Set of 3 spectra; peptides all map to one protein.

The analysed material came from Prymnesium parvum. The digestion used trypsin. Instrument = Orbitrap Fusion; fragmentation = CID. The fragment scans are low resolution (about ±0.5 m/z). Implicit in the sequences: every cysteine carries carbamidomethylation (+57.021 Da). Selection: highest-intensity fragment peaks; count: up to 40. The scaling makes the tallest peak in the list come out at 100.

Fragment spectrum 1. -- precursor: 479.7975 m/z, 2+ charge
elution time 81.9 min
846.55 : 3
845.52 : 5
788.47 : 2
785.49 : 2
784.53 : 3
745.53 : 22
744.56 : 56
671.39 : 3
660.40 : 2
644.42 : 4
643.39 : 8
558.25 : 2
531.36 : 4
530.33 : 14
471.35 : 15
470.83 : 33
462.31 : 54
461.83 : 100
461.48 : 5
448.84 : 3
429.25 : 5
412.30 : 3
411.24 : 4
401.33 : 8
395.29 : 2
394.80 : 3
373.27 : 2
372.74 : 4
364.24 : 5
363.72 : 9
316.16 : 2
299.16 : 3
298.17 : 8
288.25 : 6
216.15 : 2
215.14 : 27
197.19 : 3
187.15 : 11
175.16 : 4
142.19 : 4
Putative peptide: ITTLELLR
Est. probability: 0.99
Matched peaks: 175.16 y(1) | 187.15 a(2) | 197.19 b(2)-H2O | 215.14 b(2) | 298.17 b(3)-H2O | 316.16 b(3) | 363.72 y(6)-H2O++ | 372.74 y(6)++ | 401.33 y(3) | 411.24 b(4)-H2O | 429.25 b(4) | 470.83 precursor-H2O++ | 530.33 y(4) | 531.36 y(4) isotope | 558.25 b(5) | 643.39 y(5) | 644.42 y(5) isotope | 671.39 b(6) | 744.56 y(6) | 745.53 y(6) isotope | 784.53 b(7) | 785.49 b(7) isotope | 845.52 y(7) | 846.55 y(7) isotope

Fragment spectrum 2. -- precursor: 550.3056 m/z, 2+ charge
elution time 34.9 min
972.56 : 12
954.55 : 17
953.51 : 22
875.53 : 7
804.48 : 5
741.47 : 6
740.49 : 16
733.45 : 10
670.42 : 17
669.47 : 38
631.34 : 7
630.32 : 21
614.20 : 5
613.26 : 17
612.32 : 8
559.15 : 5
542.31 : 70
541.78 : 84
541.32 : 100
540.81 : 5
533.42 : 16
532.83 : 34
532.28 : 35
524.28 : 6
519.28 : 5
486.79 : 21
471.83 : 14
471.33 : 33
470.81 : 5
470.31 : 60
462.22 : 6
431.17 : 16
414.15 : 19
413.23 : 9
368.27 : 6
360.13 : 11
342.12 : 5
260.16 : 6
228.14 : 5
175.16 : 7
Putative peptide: GTSNAQAPLLK
Est. probability: 0.99
Matched peaks: 228.14 b(3)-H2O | 260.16 y(2) | 342.12 b(4)-H2O | 360.13 b(4) | 413.23 b(5)-H2O | 414.15 b(5)-NH3 | 431.17 b(5) | 470.31 y(4) | 524.28 y(5)-NH3 | 541.78 precursor-H2O++ | 559.15 b(6) | 612.32 b(7)-H2O | 613.26 b(7)-NH3 | 614.20 b(7)-NH3 isotope | 630.32 b(7) | 631.34 b(7) isotope | 669.47 y(6) | 670.42 y(6) isotope | 740.49 y(7) | 741.47 y(7) isotope | 953.51 b(10) | 954.55 b(10) isotope

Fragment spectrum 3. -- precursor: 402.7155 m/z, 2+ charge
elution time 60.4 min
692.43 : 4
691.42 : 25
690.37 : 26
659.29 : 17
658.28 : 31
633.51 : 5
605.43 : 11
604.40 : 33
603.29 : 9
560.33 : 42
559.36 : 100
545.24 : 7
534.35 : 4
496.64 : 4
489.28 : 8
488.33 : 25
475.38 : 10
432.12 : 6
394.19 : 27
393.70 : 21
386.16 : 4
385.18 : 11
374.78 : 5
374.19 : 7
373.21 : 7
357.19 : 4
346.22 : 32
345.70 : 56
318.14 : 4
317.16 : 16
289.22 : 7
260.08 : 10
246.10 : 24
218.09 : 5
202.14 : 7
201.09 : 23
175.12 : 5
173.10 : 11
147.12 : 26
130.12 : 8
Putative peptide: GGMADLIK
Est. probability: 0.99
Matched peaks: 130.12 y(1)-NH3 | 147.12 y(1) | 218.09 a(3) | 246.10 b(3) | 260.08 y(2) | 289.22 a(4) | 317.16 b(4) | 345.70 y(6)++ | 373.21 y(3) | 393.70 precursor-H2O++ | 432.12 b(5) | 488.33 y(4) | 489.28 y(4) isotope | 545.24 b(6) | 559.36 y(5) | 560.33 y(5) isotope | 658.28 b(7) | 659.29 b(7) isotope | 690.37 y(6)

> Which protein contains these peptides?
Formate nitrite transporter (AB1Y20_001132, A0AB34KA63).

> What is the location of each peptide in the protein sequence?
GTSNAQAPLLK (56-66), ITTLELLR (139-146), GGMADLIK (174-181).

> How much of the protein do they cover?
Coverage by residue: 27 of 296 (9%).